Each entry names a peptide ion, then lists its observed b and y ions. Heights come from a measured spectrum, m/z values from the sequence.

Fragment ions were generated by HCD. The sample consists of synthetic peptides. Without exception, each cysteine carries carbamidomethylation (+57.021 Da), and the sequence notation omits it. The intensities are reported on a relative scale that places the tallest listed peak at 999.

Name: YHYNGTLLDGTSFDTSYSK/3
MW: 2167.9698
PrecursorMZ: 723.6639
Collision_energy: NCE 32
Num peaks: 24
147.113 150 y1
199.108 40 y3^2+
234.145 340 y2
301.130 749 b2
368.656 60 b6^2+
397.208 260 y3
464.193 260 b3
484.240 280 y4
578.236 130 b4
585.288 519 y5
635.257 130 b5
700.315 609 y6
736.305 599 b6
847.383 639 y7
849.389 999 b7
934.415 819 y8
962.473 190 b8
1035.463 120 y9
1077.500 160 b9
1092.484 390 y10
1134.521 100 b10
1207.511 500 y11
1235.569 70 b11
1320.595 80 y12

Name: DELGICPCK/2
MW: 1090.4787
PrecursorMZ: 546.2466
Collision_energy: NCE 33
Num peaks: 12
147.113 130 y1
245.077 999 b2
307.143 110 y2
339.159 40 y5^2+
358.161 80 b3
404.196 829 y3
415.182 160 b4
424.212 90 y7^2+
564.227 490 y4
677.311 120 y5
734.332 839 y6
847.416 350 y7

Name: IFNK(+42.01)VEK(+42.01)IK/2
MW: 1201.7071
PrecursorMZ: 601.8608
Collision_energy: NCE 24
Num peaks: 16
147.113 120 y1
260.197 40 y2
261.160 539 b2
375.203 150 b3
414.763 60 y6^2+
430.302 250 y3
471.785 829 y7^2+
545.308 919 b4
559.345 649 y4
644.377 270 b5
658.413 769 y5
773.419 130 b6
828.519 330 y6
942.562 999 y7
1056.609 40 b8
1089.630 180 y8

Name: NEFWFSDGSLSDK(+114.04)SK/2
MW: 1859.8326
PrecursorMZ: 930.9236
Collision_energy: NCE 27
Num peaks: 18
147.113 60 y1
234.145 80 y2
244.093 619 b2
391.161 929 b3
476.283 140 y3
577.241 260 b4
591.310 120 y4
678.342 190 y5
724.309 150 b5
735.847 90 y12^2+
791.426 130 y6
809.381 180 y13^2+
878.458 130 y7
935.479 390 y8
1050.506 300 y9
1137.538 999 y10
1284.607 949 y11
1470.686 470 y12

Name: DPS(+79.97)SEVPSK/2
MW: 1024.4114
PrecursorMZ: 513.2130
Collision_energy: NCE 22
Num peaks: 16
147.113 50 y1
213.087 300 b2
234.145 50 y2
331.198 999 y3
380.085 40 b3
407.173 10 y7^2+
430.266 160 y4
455.700 519 y8^2+
467.117 20 b4
559.309 90 y5
596.160 180 b5
646.341 110 y6
695.228 470 b6
792.281 20 b7
813.339 160 y7
879.313 10 b8

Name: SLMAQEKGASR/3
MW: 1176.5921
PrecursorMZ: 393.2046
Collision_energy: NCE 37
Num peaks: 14
175.119 270 y1
201.123 210 b2
259.656 70 y5^2+
262.151 90 y2
324.177 20 y6^2+
333.188 110 y3
388.206 40 y7^2+
390.210 999 y4
423.725 250 y8^2+
489.245 80 y9^2+
518.305 719 y5
647.347 709 y6
775.406 290 y7
846.443 220 y8

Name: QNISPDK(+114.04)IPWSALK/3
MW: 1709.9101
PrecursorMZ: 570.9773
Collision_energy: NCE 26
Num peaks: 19
147.113 30 y1
243.109 50 b2
260.197 10 y2
351.203 300 y6^2+
356.193 40 b3
407.745 10 y7^2+
418.266 40 y4
443.225 60 b4
449.225 20 b7^2+
505.767 20 b8^2+
528.814 20 y8^2+
604.345 50 y5
634.854 120 y10^2+
678.370 70 y11^2+
701.398 999 y6
734.912 30 y12^2+
814.482 60 y7
897.442 40 b7
1010.527 30 b8

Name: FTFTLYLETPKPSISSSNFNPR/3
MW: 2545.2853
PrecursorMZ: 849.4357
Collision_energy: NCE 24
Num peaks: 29
249.123 240 b2
272.172 40 y2
386.215 20 y3
396.192 20 b3
497.239 80 b4
533.283 20 y4
603.299 90 y11^2+
610.324 60 b5
647.326 30 y5
667.347 40 y12^2+
715.873 220 y13^2+
734.358 60 y6
766.397 260 y14^2+
773.387 50 b6
821.390 70 y7
830.918 280 y15^2+
886.471 30 b7
887.460 480 y16^2+
908.422 130 y8
968.992 999 y17^2+
1015.513 30 b8
1025.534 370 y18^2+
1076.058 410 y19^2+
1108.538 20 y10
1116.561 20 b9
1149.592 599 y20^2+
1200.116 100 y21^2+
1205.591 180 y11
1430.739 50 y13

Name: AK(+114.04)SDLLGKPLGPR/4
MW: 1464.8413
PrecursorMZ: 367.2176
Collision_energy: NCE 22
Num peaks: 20
175.119 30 y1
258.624 50 b4^2+
270.169 250 y5^2+
272.172 30 y2
279.848 70 y8^3+
314.182 160 b2
317.543 20 y9^3+
329.193 100 y3
334.216 60 y6^2+
362.727 559 y7^2+
401.214 30 b3
419.269 849 y8^2+
442.277 50 y4
475.811 340 y9^2+
516.241 280 b4
533.324 90 y10^2+
539.330 999 y5
576.840 150 y11^2+
629.325 310 b5
724.446 90 y7

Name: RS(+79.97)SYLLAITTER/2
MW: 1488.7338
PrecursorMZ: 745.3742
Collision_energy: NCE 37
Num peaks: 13
175.119 999 y1
304.162 140 y2
405.209 90 y3
506.257 200 y4
619.341 150 y5
690.378 410 y6
800.370 120 b6
803.462 430 y7
871.407 160 b7
916.546 280 y8
984.491 50 b8
1079.609 480 y9
1166.642 90 y10